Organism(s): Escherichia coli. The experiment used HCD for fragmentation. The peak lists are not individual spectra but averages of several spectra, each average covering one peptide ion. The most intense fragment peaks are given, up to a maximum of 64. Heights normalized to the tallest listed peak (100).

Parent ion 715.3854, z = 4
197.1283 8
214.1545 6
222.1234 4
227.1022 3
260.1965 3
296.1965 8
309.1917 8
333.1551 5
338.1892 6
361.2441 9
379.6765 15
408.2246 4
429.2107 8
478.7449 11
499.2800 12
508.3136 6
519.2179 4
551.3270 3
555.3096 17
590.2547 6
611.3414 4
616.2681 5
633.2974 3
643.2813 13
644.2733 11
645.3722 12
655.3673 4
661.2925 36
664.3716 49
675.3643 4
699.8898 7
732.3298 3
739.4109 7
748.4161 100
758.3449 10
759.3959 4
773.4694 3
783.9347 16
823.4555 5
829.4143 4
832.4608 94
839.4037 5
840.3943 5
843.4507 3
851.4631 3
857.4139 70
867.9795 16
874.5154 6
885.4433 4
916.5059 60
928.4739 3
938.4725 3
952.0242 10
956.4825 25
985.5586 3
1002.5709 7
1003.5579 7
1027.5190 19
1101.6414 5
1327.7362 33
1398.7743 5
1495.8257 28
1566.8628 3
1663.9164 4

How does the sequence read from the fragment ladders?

The 4+ precursor ion, m/z 715.3854, has neutral mass 2857.512 Da.

y ladder (C-terminus first), start = water + proton (19.018):
y2 260.1965: +241.1787 = possibly K + L/I
y3 361.2441: +101.0476 = T
y4 508.3136: +147.0695 = F
y5 645.3722: +137.0586 = H
y6 773.4694: +128.0972 = K
y7 874.5154: +101.0460 = T
y8 1002.5709: +128.0555 = Q
y9 1101.6414: +99.0705 = V
y11 1327.7362: +226.0948 = possibly E + P
y12 1398.7743: +71.0381 = A
y13 1495.8257: +97.0514 = P
y14 1566.8628: +71.0371 = A
y15 1663.9164: +97.0536 = P
Subtract the last y ion from the whole peptide (MH+): 1194.60 = a gap, left open

b-ion ladder, read starting at the N-terminus, from a single proton (1.007):
b? 333.1551: +332.1478 = a gap, left open
b? 519.2179: +186.0628 = possibly W, or A + D, or E + G
b? 590.2547: +71.0368 = A
b? 661.2925: +71.0378 = A
b? 758.3449: +97.0524 = P
b? 857.4139: +99.0690 = V
b? 956.4825: +99.0686 = V
b? 1027.5190: +71.0365 = A

From b 1027.5190, y 1663.9164 and the neutral mass: 168.09 = possibly A + P

Result: (332.1478 Da)(186.0628 Da)AAPVVA(168.09 Da)PAPA(226.0948 Da)VQTKHFT(241.1787 Da), incomplete where a mass is shown.

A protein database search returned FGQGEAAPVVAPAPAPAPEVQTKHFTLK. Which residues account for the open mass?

The gap of 332.1478 is FGQ, calculated 332.148.
The gap of 186.0628 is GE, calculated 186.064.
The gap of 168.09 is PA, calculated 168.090.
The gap of 226.0948 is PE, calculated 226.095.
The gap of 241.1787 is LK, calculated 241.179.
Peptide mass: 2857.513 Da (calculated).

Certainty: confident
Explained peaks:
- 197.1283: int PV
- 227.1022: int PE
- 260.1965: y2+
- 296.1965: int PVV
- 333.1551: b3+
- 361.2441: y3+
- 499.2800: y13+++
- 508.3136: y4+
- 519.2179: b5+
- 551.3270: y9++
- 555.3096: y15+++
- 590.2547: b6+
- 611.3414: y17+++
- 633.2974: a7+
- 643.2813: b7-H2O+
- 644.2733: b7-NH3+
- 645.3722: y5+
- 655.3673: y11-H2O++
- 661.2925: b7+
- 664.3716: y11++
- 699.8898: y12++
- 739.4109: y13-H2O++
- 748.4161: y13++
- 758.3449: b8+
- 773.4694: y6+
- 783.9347: y14++
- 823.4555: y15-H2O++
- 829.4143: a9+
- 832.4608: y15++
- 839.4037: b9-H2O+
- 840.3943: b9-NH3+
- 857.4139: b9+
- 867.9795: y16++
- 874.5154: y7+
- 916.5059: y17++
- 938.4725: b10-H2O+
- 952.0242: y18++
- 956.4825: b10+
- 1002.5709: y8+
- 1003.5579: y8+ isotope
- 1027.5190: b11+
- 1101.6414: y9+
- 1327.7362: y11+
- 1398.7743: y12+
- 1495.8257: y13+
- 1566.8628: y14+
- 1663.9164: y15+